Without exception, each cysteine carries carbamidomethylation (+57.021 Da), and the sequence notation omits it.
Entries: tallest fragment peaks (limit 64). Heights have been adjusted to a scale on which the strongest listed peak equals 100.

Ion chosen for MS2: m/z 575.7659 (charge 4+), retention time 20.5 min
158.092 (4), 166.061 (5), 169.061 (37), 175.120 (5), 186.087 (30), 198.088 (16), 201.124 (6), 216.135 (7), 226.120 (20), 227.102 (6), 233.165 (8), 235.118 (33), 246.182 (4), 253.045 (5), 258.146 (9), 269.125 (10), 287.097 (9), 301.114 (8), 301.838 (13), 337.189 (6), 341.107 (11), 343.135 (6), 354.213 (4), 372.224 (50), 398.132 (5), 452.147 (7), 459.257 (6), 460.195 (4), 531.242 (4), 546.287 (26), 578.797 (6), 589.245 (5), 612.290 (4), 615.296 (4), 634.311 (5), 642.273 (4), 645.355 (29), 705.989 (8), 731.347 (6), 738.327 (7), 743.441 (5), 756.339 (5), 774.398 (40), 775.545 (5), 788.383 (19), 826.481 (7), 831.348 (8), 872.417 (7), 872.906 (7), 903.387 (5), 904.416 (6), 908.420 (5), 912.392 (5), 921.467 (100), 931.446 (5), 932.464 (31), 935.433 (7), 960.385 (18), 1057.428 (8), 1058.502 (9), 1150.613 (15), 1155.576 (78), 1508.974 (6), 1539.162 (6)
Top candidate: ANGDQASKEDEPHFEVSSPQK
Confidence: fairly confident
Chemical formula: C96H146N28O38 | Monoisotopic mass: 2299.0353 Da | Error: -0.3 ppm | Intensity explained: 62% | Bonds covered: 9 of 20 | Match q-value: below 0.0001 | From protein: CNH domain-containing protein (SMACR_02300, A0A8S9A1D7) | Species: Sordaria macrospora | Neutral mass: 2299.034 Da
Annotation:
a2 158.092
b2-NH3 169.061
b2 186.087
internal SK 216.135
internal PQ 226.120
internal EP 227.102
internal PH 235.118
y2-NH3 258.146
internal NGD 287.097
internal GDQ 301.114
b4-NH3 341.107
y3-H2O 354.213
y3 372.224
y4 459.257
y5 546.287
y6 645.355
y13-NH3(2+) 756.339
y7 774.398
y15(2+) 872.417
b17-H2O(2+) 912.392
y8 921.467
y10 1155.576

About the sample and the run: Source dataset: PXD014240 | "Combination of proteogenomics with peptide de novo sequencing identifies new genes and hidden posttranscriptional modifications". The sample material stems from Sordaria macrospora. Conditions of this sample: strain: R19027 (wild type); genotype: wild type; genome: PRJNA391581; material: mycelium; time: 7 days; medium: BMM liquid medium; method: trypsin digestion, pH 8. Protein cleavage by trypsin.